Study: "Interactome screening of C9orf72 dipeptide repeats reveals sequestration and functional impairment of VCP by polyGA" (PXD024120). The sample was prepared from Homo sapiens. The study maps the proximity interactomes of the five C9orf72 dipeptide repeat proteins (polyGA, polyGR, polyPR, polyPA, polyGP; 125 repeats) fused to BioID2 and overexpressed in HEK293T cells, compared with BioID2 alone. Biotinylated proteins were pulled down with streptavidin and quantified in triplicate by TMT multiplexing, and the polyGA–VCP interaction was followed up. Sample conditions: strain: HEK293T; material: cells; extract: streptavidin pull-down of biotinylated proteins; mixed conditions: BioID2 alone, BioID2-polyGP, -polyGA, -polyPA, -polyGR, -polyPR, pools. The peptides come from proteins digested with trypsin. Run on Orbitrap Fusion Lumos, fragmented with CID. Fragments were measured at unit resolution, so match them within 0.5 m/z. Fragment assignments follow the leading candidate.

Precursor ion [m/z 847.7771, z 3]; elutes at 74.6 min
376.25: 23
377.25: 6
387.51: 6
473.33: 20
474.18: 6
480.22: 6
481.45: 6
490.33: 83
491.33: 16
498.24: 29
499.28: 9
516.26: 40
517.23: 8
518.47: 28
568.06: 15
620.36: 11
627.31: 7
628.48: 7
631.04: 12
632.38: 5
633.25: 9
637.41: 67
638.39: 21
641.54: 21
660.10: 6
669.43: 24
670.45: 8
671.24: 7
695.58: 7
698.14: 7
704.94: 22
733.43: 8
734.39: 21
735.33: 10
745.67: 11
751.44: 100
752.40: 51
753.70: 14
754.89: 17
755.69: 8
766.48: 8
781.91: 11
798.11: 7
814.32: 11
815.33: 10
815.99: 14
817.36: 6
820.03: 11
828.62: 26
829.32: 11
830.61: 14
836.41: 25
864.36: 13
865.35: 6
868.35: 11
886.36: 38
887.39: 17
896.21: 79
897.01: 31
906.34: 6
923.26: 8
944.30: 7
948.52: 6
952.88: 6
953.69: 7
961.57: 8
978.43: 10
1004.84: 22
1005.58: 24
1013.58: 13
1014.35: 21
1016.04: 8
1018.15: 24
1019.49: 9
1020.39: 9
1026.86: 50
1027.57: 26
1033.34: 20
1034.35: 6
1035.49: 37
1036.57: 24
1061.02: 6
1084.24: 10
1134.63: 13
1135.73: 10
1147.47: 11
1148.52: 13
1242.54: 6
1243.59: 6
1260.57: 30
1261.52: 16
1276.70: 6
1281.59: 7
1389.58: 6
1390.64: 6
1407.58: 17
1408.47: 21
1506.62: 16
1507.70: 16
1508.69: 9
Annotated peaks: 376.25: y_1 +K[+229.1629], 490.33: y_2 +N, 637.41: y_3 +F, 751.44: y_4 +N, 978.43: y_6 +NL, 1035.49: y_7 +G, 518.47: y_7^2, 1134.63: y_8 +V, 568.06: y_8^2, 1281.59: y_9 +F, 641.54: y_9^2, 698.14: y_10^2 +L, 754.89: y_11^2 +N, 828.62: y_12^2 +F, 1013.58: y_16^2, 516.26: b_5, 886.36: b_9, 1033.34: b_10 +F, 1147.47: b_11 +N, 1260.57: b_12 +L, 631.04: b_12^2, 1407.58: b_13 +F, 1506.62: b_14 +V, 896.21: b_17^2 +GNL, 952.88: b_18^2 +N, 1026.86: b_19^2 +F, 473.33: y_2-NH3, 620.36: y_3-NH3, 733.43: y_4-H2O, 734.39: y_4-NH3, 961.57: y_6-NH3, 498.24: b_5-H2O, 868.35: b_9-H2O, 1243.59: b_12-NH3, 830.61: b_16-H2O^2, 377.25: y_1 isotope, 474.18: y_2-NH3 isotope, 491.33: y_2 isotope, 499.28: b_5-H2O isotope, 638.39: y_3 isotope, 735.33: y_4-NH3 isotope, 752.40: y_4 isotope, 887.39: b_9 isotope, 1034.35: b_10 isotope, 1036.57: y_7 isotope, 1135.73: y_8 isotope, 1261.52: b_12 isotope, 1507.70: b_14 isotope
Interpretation: VEGTEPTTAFNLFVGNLNFNK[+229.1629]
ID confidence: 99%
Mods: a TMT 6/10/11-plex tag on K21
Elemental formula: C113[13C]4H178N27[15N]O35
Theoretical neutral mass: 2540.3114 Da
Explained intensity: 66%
Bonds covered: 12 of 20
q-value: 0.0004
Order not fixed by the main ion series: V1-E5, P6-A9, N16-L17